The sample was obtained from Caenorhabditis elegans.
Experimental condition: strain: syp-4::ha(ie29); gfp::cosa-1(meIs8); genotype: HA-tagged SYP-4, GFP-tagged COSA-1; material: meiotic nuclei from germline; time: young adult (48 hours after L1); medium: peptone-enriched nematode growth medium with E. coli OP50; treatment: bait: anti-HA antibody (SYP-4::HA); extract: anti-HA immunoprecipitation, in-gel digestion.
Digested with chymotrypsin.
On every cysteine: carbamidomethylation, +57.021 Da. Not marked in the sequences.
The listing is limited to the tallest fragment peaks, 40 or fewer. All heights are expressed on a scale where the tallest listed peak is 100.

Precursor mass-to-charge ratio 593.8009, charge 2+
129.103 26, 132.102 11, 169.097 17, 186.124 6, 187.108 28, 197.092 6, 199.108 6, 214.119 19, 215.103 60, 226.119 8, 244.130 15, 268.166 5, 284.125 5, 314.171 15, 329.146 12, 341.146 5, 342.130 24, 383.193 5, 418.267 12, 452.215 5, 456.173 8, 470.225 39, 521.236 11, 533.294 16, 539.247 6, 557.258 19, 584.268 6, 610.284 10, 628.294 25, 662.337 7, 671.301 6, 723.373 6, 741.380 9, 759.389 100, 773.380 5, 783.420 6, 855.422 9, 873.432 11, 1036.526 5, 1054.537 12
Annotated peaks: 132.102 [y1 +L], 418.267 [y4 +KSA], 533.294 [y5 +D], 662.337 [y6 +E], 759.389 [y7 +P], 873.432 [y8 +N], 215.103 [b2 +VD], 314.171 [b3 +V], 741.380 [y7-H2O], 855.422 [y8-H2O], 197.092 [b2-H2O], 187.108 [a2], 186.124 [int VN-CO], 214.119 [int VN], 244.130 [int DK], 329.146 [int DVN], 341.146 [int NPE], 342.130 [int PED], 456.173 [int NPED], 470.225 [int PEDK], 557.258 [int PEDKS], 628.294 [int PEDKSA]
Candidate: VDVNPEDKSAL - high
Calculated monoisotopic mass: 1185.5877 Da
Precursor error: -0.4 ppm
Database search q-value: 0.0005
From protein: Large ribosomal subunit protein eL8 (rpl-7A, Q966C6)
Position in protein: 206-216
Neutral mass: 1185.587 Da
Order not fixed by the main ion series: V1-D2, K8-A10